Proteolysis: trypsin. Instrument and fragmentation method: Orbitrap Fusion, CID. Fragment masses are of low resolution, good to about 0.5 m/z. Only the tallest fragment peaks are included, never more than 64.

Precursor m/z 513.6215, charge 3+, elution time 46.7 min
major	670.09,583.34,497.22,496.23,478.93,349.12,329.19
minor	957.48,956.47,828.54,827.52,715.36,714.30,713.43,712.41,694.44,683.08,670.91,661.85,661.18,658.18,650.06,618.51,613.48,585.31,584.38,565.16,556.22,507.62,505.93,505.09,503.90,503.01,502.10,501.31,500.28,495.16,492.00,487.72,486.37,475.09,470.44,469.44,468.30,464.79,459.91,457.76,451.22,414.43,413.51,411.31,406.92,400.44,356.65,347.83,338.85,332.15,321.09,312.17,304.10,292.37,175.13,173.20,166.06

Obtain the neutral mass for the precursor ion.
The value is 1537.843 Da, the product of (m/z − 1.00728) and 3.

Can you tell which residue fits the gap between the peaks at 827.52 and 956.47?
Difference 128.95, in line with glutamate (E) (residue mass 129.04).

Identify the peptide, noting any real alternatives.
SLLRDEIEATVHR
Estimated probability: 99%
Other candidates: none

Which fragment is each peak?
{"a2": 173.20, "y1": 175.13, "y2": 312.17, "y6-H2O^2": 347.83, "b6-H2O^2 or b6-NH3^2": 349.12, "y3": 411.31, "b8^2": 478.93, "y5": 583.34, "y5 M+1": 584.38, "y10^2": 613.48, "y11^2": 670.09, "b12^2": 683.08, "y6": 712.41, "y6 M+1": 713.43, "b6": 714.30, "b6 M+1": 715.36, "b7": 827.52, "b7 M+1": 828.54, "b8": 956.47}

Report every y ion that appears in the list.
y1, y2, y3, y5, y6, y10 and y11.